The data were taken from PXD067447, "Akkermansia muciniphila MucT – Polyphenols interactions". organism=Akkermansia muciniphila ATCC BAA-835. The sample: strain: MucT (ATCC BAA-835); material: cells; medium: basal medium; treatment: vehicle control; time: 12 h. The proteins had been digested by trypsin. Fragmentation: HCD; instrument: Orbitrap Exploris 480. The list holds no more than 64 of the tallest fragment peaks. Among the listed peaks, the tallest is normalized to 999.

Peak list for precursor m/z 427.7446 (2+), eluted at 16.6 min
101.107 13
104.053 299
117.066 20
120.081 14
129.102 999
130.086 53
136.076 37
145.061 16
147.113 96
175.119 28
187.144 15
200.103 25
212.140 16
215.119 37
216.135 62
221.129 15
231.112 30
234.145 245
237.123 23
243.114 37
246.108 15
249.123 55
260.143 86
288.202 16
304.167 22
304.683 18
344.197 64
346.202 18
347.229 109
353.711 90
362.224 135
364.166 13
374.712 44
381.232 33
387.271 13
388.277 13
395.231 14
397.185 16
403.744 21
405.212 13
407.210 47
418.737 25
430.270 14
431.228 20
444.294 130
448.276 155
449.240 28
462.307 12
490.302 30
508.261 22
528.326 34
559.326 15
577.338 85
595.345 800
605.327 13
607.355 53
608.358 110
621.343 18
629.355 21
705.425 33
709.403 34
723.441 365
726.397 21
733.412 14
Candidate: MKFTISK
Confidence in the match: 99%
Elemental formula: C39H67N9O10S
Explained intensity: 79%
Bonds covered: 6 of 6
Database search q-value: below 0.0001
Source protein: Beta sliding clamp (Amuc_0816, B2UQB4)
Position in protein: 1-7
Taxon: Akkermansia muciniphila
Annotation: 101.107: K immonium, 104.053: M immonium, 120.081: F immonium, 129.102: y1-H2O, 130.086: y1-NH3, 147.113: y1, 216.135: y2-H2O, 221.129: internal-FT-CO, 231.112: internal-FT-H2O, 234.145: y2, 243.114: b2-NH3, 249.123: internal-FT, 260.143: b2, 347.229: y3, 353.711: y6-NH3 2+, 362.224: y6 2+, 407.210: b3, 418.737: p-H2O 2+, 430.270: y4-H2O, 448.276: y4, 449.240: internal-FTIS, 490.302: internal-KFTI, 508.261: b4, 577.338: y5-H2O, 595.345: y5, 621.343: b5, 705.425: y6-H2O, 723.441: y6